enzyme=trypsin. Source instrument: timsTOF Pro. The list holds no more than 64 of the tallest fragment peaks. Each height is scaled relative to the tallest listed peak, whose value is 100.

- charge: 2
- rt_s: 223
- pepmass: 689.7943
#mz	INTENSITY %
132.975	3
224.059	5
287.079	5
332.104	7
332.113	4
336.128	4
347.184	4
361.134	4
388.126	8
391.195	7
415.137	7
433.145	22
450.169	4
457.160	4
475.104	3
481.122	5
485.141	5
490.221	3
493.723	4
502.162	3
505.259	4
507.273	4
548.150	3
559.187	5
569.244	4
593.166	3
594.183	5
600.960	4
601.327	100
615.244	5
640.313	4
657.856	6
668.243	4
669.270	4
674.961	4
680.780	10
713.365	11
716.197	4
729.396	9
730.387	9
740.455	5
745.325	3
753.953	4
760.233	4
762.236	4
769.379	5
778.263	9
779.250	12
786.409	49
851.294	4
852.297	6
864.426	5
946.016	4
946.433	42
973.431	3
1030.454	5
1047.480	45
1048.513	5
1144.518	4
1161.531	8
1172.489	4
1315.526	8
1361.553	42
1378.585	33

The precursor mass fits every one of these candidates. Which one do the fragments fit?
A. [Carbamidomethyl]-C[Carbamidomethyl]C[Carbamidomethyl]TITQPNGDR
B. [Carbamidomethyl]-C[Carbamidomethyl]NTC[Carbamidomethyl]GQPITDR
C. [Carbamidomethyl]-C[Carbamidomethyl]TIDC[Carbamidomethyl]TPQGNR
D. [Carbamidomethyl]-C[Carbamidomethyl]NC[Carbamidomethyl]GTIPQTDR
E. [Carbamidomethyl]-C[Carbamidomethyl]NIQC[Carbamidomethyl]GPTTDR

[Carbamidomethyl]-C[Carbamidomethyl]NTC[Carbamidomethyl]GQPITDR, listed as B. Matches (b and y ions) = 1 for A, 10 for B, 1 for C, 5 for D and 4 for E.

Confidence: probable, 90%
Peak annotations: b2 332.10, y3 391.20, b3-H2O 415.14, b3 433.15, y5 601.33, parent-H2O++ 680.78, y6 729.40, y7-NH3 769.38, b6 778.26, y7 786.41, y8 946.43, y9-NH3 1030.45, y9 1047.48, y10-NH3 1144.52, y10 1161.53, parent 1378.59